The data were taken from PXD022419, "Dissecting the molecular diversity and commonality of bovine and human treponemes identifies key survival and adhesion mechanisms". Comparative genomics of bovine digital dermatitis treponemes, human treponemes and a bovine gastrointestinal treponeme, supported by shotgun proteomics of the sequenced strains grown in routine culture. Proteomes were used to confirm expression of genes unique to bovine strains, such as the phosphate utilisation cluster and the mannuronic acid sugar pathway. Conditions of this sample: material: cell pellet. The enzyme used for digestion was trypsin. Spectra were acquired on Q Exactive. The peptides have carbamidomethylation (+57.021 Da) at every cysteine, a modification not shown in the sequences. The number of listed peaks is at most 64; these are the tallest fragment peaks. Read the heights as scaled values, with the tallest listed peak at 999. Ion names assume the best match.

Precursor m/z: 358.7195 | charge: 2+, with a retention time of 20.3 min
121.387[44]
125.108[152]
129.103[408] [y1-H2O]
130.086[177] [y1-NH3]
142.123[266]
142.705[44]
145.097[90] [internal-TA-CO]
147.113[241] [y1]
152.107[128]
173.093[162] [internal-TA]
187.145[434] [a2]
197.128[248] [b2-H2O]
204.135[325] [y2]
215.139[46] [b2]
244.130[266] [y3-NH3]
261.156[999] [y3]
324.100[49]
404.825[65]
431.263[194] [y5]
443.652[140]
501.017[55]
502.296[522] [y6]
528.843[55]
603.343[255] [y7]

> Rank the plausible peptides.
LTAAVGGK
Posterior probability: 99%